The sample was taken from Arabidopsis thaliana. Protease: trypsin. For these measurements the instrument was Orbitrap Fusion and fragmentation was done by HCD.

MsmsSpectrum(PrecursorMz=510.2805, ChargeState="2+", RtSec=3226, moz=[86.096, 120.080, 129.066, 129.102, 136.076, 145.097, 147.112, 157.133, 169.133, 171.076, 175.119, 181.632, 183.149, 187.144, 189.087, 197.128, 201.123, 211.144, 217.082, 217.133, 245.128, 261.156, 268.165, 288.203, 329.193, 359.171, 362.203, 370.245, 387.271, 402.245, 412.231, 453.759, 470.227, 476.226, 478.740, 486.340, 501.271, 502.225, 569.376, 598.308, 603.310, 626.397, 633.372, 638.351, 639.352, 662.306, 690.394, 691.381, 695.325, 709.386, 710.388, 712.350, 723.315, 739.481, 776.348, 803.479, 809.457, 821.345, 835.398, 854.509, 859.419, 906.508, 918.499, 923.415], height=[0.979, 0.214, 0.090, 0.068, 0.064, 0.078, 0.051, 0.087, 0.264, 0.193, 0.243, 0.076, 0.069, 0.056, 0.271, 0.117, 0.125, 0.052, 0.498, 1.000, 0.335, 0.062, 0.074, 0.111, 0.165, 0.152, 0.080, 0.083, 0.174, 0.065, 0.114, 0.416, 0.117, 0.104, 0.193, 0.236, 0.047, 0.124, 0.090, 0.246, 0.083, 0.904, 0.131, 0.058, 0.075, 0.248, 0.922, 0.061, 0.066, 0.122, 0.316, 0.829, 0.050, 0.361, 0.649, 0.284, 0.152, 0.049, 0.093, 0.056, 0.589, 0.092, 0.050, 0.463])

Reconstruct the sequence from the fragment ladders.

The neutral mass calculated from the precursor m/z 510.2805 and charge 2+ is 1018.546 Da.

y ions: C-terminus first, starting mass water plus a proton (19.018):
y1 175.119: +156.101 = R
y2 288.203: +113.084 = L/I
y3 387.271: +99.068 = V
y4 486.340: +99.069 = V
y5 633.372: +147.032 = M(+15.99)
y6 690.394: +57.022 = G
y7 803.479: +113.085 = L/I
y8 918.499: +115.020 = D
Whole peptide (MH+) minus the last y ion: 101.05 = T

The matched sequence, TDIGM(+15.99)VVIR, has a theoretical mass of 1018.548 Da. The steps do not tell L from I, so the letters chosen there are not shown by the ladders.

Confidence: 99%
What each peak is:
175.119 y1
288.203 y2
387.271 y3
486.340 y4
633.372 y5
690.394 y6
803.479 y7
402.245 y7 2+
918.499 y8
217.082 b2
370.245 y3-NH3
569.376 y5-CH4SO
626.397 y6-CH4SO
739.481 y7-CH4SO
854.509 y8-CH4SO
470.227 b5-CH4SO
189.087 a2
501.271 parent-H2O 2+
86.096 imm L/I